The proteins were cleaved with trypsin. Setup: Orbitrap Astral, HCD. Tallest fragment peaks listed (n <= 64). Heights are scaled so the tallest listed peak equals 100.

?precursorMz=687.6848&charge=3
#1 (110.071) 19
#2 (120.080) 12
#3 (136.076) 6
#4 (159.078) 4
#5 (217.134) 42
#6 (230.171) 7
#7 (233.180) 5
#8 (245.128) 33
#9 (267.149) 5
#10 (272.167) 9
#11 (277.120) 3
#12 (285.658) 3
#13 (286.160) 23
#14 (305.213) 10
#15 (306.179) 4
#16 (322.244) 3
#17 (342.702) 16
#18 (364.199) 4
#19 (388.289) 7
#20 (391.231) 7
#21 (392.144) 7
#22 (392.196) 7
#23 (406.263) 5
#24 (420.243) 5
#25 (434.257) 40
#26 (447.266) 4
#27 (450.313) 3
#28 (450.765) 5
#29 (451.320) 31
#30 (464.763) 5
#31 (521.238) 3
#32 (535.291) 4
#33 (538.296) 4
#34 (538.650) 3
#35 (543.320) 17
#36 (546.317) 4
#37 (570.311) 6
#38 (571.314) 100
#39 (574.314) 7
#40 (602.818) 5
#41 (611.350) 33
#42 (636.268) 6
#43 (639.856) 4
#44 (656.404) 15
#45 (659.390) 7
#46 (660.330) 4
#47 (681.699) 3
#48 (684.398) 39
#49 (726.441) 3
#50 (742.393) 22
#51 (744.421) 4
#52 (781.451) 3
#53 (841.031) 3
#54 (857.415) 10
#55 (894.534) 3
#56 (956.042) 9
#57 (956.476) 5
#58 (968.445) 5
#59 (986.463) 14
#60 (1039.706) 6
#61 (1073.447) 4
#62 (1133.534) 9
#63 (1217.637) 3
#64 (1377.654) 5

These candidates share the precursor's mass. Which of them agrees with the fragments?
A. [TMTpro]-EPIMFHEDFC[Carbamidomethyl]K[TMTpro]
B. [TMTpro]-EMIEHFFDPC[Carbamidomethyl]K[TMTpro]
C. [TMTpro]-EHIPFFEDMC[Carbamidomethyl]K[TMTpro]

C = [TMTpro]-EHIPFFEDMC[Carbamidomethyl]K[TMTpro].

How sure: 99%
Annotation: 110.071 (imm H), 120.080 (imm F), 217.134 (internal PF-CO), 245.128 (internal PF), 277.120 (internal FE), 286.160 (b2^2), 305.213 (tag ion), 306.179 (y2^2), 342.702 (b3^2), 391.231 (b4^2), 392.144 (internal FED), 392.196 (internal PFF), 406.263 (a1), 434.257 (b1), 451.320 (y1), 464.763 (b5^2), 521.238 (internal PFFE), 538.296 (b6^2), 543.320 (a2), 571.314 (b2), 602.818 (b7^2), 611.350 (y2), 636.268 (internal PFFED), 656.404 (a3), 660.330 (b8^2), 684.398 (b3), 742.393 (y3), 781.451 (b4), 857.415 (y4), 968.445 (y5-H2O), 986.463 (y5), 1133.534 (y6), 1377.654 (y8)